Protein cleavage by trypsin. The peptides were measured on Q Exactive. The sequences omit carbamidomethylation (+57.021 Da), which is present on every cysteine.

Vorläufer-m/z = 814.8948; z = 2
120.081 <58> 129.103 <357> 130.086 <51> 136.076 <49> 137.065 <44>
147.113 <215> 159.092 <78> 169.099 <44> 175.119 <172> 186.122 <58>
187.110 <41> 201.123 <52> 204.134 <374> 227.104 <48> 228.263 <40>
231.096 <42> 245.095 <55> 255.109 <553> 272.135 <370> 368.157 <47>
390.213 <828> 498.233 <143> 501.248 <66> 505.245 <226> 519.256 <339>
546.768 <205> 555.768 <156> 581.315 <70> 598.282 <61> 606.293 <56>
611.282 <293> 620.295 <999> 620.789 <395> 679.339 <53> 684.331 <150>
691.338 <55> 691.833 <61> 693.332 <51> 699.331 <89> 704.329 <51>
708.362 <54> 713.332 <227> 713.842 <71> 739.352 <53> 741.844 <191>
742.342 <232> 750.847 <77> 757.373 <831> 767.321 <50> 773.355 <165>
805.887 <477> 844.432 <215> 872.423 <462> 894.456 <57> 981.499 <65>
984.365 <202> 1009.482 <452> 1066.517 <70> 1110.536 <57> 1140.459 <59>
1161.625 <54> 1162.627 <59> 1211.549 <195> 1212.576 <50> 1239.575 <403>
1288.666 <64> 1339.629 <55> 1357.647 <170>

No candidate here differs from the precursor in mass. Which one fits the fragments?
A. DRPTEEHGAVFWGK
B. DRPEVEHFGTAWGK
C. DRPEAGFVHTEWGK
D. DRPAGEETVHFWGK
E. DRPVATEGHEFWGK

Option C: DRPEAGFVHTEWGK. Matching the b and y ions to the spectrum gives 11 for A, 12 for B, 19 for C, 11 for D and 11 for E.

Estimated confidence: high, 99%
Fragment annotation: [(620.295, "y5"), (757.373, "y6"), (390.213, "y3"), (255.109, "b2-NH3"), (805.887, "precursor-H2O(2+)"), (872.423, "b8"), (1009.482, "b9"), (1239.575, "b11"), (204.134, "y2"), (272.135, "b2"), (129.103, "y1-H2O"), (519.256, "y4"), (611.282, "b11-H2O(2+)"), (742.342, "b13(2+) 13C"), (713.332, "b12(2+)"), (505.245, "b9(2+)"), (147.113, "y1"), (844.432, "a8"), (546.768, "b10-H2O(2+)"), (741.844, "b13(2+)"), (1357.647, "y12"), (773.355, "b7"), (555.768, "b10(2+)"), (498.233, "b4"), (159.092, "immonium W"), (501.248, "y4-H2O"), (120.081, "immonium F"), (186.122, "y2-H2O"), (1110.536, "b10"), (1339.629, "y12-H2O"), (679.339, "y12(2+)"), (739.352, "y6-H2O"), (704.329, "b12-H2O(2+)"), (130.086, "y1-NH3"), (227.104, "int PE"), (368.157, "int HTE"), (231.096, "int TE"), (187.110, "y2-NH3")]